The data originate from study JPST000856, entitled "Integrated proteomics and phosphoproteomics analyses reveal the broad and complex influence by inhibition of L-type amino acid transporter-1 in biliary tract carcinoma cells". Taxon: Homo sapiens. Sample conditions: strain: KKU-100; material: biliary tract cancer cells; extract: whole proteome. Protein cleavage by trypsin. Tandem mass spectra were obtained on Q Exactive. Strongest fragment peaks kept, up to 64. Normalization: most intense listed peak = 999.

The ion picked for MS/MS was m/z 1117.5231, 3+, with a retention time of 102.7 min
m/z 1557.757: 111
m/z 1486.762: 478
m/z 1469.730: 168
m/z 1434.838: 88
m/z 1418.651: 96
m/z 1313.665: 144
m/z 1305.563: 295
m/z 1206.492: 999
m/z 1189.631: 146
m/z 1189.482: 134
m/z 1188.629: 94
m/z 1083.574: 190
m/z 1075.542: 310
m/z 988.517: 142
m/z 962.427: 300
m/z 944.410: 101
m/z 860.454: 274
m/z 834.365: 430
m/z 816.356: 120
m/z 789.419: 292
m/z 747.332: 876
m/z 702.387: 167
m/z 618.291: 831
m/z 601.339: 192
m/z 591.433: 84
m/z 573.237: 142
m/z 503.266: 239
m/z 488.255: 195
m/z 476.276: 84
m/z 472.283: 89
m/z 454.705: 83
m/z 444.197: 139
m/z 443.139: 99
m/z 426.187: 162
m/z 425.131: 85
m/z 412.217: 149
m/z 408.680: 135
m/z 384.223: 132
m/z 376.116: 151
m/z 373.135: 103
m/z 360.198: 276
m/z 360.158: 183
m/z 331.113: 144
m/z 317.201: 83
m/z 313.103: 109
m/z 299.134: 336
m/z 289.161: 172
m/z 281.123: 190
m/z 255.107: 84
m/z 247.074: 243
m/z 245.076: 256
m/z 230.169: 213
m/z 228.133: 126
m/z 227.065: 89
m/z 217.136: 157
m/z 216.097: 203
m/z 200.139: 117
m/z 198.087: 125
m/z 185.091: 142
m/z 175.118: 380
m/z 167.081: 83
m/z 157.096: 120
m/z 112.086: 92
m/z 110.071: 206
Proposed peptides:
1. [+229.1629]-SGEDESQEDVLMDEAPSNLSQASTLQANR: firm
PTMs: a TMT 6/10/11-plex tag on the N-terminus; Molecular formula: C132[13C]4H221N38[15N]O57S; Calculated monoisotopic mass: 3349.5419 Da; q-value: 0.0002; From protein: E3 ubiquitin-protein ligase HUWE1 (HUWE1, Q7Z6Z7); Species: Homo sapiens; Stretches of unproven order: G2-E3, E8-D9, M12-A15, P16-N18
Identified fragments:
* 112.09 = immonium R-NH3
* 157.10 = int(PS-CO)
* 167.08 = int(PS-H2O)
* 175.12 = y1
* 185.09 = int(PS)
* 198.09 = int(SQ-H2O)
* 200.14 = int(NL-CO)
* 216.10 = int(SQ)
* 227.07 = int(ED-H2O)
* 228.13 = int(NL)
* 230.17 = whole tag
* 245.08 = int(ED)
* 247.07 = int(MD)
* 281.12 = int(PSN-H2O)
* 289.16 = y2
* 299.13 = int(PSN)
* 317.20 = b1
* 360.16 = int(LMD)
* 360.20 = y3
* 373.14 = int(QED)
* 376.12 = int(MDE)
* 412.22 = int(PSNL)
* 488.26 = y4
* 503.27 = b3
* 601.34 = y5
* 618.29 = b4
* 702.39 = y6
* 747.33 = b5
* 789.42 = y7
* 816.36 = b6-H2O
* 834.37 = b6
* 860.45 = y8
* 944.41 = b7-H2O
* 962.43 = b7
* 988.52 = y9
* 1075.54 = y10
* 1188.63 = y11
* 1206.49 = b9
* 1305.56 = b10
* 1418.65 = b11
* 1469.73 = y14-NH3
* 1486.76 = y14